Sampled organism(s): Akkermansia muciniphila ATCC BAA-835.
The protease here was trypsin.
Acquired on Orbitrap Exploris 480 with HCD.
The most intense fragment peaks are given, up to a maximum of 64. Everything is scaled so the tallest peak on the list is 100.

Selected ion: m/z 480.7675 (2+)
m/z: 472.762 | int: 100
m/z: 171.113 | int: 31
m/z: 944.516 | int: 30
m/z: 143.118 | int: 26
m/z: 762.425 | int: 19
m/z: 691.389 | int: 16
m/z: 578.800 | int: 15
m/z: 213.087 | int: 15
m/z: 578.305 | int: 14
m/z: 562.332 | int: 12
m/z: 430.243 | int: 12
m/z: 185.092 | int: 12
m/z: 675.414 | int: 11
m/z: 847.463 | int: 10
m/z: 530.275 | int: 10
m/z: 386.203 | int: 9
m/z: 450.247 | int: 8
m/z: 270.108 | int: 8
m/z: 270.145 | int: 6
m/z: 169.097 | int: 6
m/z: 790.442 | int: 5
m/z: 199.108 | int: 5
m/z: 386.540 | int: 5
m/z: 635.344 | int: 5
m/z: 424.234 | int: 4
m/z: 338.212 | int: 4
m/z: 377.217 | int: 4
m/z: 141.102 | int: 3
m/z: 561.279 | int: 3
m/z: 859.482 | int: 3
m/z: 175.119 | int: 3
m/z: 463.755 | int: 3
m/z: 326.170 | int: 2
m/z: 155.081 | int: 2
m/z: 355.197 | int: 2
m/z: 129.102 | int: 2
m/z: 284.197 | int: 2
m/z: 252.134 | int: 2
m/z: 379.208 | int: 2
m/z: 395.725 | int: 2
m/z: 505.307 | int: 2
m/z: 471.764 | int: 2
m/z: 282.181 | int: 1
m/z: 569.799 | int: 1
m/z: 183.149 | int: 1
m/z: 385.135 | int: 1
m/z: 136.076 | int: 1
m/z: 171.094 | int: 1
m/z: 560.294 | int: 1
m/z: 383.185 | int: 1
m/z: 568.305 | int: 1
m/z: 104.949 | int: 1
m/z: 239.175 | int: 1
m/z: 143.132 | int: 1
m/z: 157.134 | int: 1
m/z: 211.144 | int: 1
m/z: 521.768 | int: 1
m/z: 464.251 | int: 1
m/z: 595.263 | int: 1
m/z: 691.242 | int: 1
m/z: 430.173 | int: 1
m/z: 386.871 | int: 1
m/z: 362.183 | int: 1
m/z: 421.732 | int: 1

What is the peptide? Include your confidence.
TPALQAFGR
Confidence in the match: 0.99
Next best: nothing close

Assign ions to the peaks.
* 175.12 = y1
* 379.21 = y3
* 450.25 = y4
* 578.31 = y5
* 691.39 = y6
* 762.43 = y7
* 859.48 = y8
* 430.24 = y8²⁺
* 199.11 = b2
* 270.15 = b3
* 362.18 = y3-NH3
* 561.28 = y5-NH3
* 421.73 = y8-NH3²⁺
* 252.13 = b3-H2O
* 171.11 = a2
* 471.76 = precursor-H2O²⁺
* 282.18 = int PAL
Apparently also in the isolation window: AVLPDPGDLGKTTR/3 at m/z 480.60, with b3 284.20, y3 377.22, y4 505.31, y5 562.33, y6 675.41, y7 790.44, y8 847.46, y9 944.52